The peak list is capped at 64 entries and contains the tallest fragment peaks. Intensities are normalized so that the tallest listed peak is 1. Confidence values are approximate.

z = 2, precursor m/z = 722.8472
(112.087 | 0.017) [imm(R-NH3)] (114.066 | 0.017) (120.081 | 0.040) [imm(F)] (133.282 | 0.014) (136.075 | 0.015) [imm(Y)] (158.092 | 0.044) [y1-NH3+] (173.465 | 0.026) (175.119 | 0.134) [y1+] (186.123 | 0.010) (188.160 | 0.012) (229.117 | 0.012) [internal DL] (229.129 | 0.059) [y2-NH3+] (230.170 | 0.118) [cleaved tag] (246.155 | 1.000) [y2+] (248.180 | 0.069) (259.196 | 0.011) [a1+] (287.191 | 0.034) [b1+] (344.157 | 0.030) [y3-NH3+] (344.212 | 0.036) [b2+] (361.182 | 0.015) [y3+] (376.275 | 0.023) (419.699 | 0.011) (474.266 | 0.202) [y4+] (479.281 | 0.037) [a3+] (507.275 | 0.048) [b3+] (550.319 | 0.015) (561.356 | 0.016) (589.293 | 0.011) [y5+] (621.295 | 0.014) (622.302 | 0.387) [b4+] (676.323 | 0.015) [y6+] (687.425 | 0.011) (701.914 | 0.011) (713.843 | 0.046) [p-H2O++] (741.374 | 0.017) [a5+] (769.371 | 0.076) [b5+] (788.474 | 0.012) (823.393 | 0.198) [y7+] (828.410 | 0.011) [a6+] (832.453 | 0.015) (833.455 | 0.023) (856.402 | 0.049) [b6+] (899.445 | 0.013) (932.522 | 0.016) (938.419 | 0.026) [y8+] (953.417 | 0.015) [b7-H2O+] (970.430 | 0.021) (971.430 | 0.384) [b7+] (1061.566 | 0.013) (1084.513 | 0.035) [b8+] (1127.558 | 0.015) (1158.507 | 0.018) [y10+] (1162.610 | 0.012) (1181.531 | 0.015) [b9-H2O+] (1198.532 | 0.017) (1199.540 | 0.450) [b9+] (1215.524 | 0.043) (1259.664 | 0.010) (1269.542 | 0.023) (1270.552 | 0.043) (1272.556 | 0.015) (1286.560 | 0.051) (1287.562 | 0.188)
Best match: [TMT6plex]-GGYDFSDLDAR, probability 99%
Modified residues: a TMT 6/10/11-plex tag on the N-terminus | Mass error: -2.4 ppm | Bond coverage: 10 of 10 | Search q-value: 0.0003 | From protein: O-methyltransferase C-terminal domain-containing protein (CTHT_0014040, G0S1L6)

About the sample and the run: The sample analysed here came from Thermochaetoides thermophila. The sample: strain: CGMCC 3.17990; material: mycelium; medium: CCM medium; time: 3 days growth; temperature: 30, 50 and 55 °C mixed in one TMT set; fraction: 6. The digestion used trypsin. Mass spectrometer: Q Exactive Plus. Fragmentation method: HCD.